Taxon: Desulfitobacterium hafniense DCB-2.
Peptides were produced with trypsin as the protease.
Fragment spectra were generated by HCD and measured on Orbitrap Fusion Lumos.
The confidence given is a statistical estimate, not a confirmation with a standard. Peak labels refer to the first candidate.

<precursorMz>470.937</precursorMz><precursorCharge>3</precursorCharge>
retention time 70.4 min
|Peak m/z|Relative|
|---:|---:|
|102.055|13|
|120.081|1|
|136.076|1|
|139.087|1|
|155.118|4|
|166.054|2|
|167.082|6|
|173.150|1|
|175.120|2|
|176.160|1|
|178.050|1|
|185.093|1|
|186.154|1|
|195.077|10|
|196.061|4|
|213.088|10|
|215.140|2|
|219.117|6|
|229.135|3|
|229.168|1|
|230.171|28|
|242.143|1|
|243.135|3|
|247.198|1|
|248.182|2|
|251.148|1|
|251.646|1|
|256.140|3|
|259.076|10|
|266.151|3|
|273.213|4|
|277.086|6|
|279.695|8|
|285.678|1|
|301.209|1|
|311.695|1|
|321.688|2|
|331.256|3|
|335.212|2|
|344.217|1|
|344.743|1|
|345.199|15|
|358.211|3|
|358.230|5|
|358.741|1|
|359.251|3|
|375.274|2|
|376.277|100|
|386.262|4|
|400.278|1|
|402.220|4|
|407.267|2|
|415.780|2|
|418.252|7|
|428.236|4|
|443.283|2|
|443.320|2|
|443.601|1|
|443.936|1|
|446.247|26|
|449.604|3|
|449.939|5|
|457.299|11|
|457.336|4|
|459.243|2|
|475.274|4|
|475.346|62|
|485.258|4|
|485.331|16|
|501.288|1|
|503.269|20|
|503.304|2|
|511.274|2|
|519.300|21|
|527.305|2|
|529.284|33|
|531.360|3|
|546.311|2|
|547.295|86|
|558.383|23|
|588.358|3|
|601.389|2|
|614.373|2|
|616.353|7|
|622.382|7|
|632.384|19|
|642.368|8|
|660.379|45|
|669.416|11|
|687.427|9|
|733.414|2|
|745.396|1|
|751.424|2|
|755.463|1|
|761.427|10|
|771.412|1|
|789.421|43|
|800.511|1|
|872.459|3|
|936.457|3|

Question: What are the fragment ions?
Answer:
102.055	imm E
215.140	internal TL
230.171	cleaved tag
243.135	internal LE
259.076	internal EM(ox)-H2O
277.086	internal EM(ox)
279.695	y3-CH4SO^2
311.695	y3^2
345.199	b1
359.251	y1-NH3
376.277	y1
418.252	a2
428.236	b2-H2O
446.247	b2
449.604	p-CH4SO^3
449.939	p-CH4SO^3 isotope
457.336	y2-H2O
475.346	y2
519.300	a3
529.284	b3-H2O
547.295	b3
558.383	y3-CH4SO
622.382	y3
632.384	a4
642.368	b4-H2O
660.379	b4
687.427	y4-CH4SO
733.414	y4-H2O
751.424	y4
761.427	a5
771.412	b5-H2O
789.421	b5
800.511	y5-CH4SO
872.459	b6-CH4SO
936.457	b6

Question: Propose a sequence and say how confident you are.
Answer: (tmt)-DTTLEM(ox)VK(tmt)
Conf.: very strong
Not ruled out: none

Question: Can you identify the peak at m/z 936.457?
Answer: mz=936.457; ion=b6; description=the first 6 residues (DTTLEM), charge 1+

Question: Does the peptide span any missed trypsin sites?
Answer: Missed cleavages: none.

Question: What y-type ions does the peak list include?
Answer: y1, y2, y3 and y4.